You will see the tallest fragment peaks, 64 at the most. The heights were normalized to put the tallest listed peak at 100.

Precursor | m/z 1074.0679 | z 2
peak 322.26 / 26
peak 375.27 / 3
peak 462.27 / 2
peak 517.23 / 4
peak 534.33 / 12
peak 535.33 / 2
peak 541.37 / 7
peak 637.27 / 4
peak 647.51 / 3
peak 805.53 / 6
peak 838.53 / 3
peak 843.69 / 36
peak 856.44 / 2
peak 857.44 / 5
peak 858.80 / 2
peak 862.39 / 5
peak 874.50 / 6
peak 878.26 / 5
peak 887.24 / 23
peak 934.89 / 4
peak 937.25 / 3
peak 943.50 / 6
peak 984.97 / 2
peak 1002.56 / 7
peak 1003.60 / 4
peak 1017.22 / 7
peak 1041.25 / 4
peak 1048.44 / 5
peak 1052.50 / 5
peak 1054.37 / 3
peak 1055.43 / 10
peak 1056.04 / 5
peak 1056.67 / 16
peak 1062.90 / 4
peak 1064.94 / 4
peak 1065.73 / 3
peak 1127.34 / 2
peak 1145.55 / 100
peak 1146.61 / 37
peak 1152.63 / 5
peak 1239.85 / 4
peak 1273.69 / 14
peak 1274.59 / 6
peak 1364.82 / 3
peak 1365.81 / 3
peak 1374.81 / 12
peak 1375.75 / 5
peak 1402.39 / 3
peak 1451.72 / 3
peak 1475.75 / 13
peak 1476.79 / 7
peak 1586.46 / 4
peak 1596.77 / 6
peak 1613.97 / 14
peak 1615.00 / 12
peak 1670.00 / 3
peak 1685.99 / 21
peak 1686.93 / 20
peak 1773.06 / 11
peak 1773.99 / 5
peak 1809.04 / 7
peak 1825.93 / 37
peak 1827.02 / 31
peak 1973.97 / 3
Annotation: 322.26 y2 +FR; 534.33 y4 +PD; 647.51 y5 +I; 805.53 y7 +SA; 862.39 y8 +G; 1048.44 y9 +W; 1145.55 y10 +P; 1273.69 y11 +K; 1374.81 y12 +T; 1475.75 y13 +T; 1685.99 y15 +PI; 843.69 y15(2+); 1773.06 y16 +S; 887.24 y16(2+); 943.50 y17(2+) +L; 1017.22 y18(2+) +F; 375.27 b3 +NFL; 462.27 b4 +S; 874.50 b8; 1002.56 b9 +K; 1613.97 b15; 1825.93 b17 +PD; 517.23 y4-NH3; 541.37 b5-H2O; 856.44 b8-H2O; 857.44 b8-NH3; 1809.04 b17-NH3; 535.33 y4 isotope; 1003.60 b9 isotope; 1146.61 y10 isotope; 1274.59 y11 isotope; 1375.75 y12 isotope; 1476.79 y13 isotope; 1615.00 b15 isotope; 1686.93 y15 isotope; 1773.99 y16 isotope; 1827.02 b17 isotope
Matches:
* NFLSPITTKPWGSAIPDFR: 0.99
Modifications: none
Backbone bonds with an ion: 14 of 18
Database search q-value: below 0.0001
Precursor neutral mass: 2146.121 Da

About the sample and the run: Species in the dataset: Bathymodiolus thermophilus and Bathymodiolus azoricus. The protease here was trypsin. Fragment masses are of low resolution, good to about 0.5 m/z.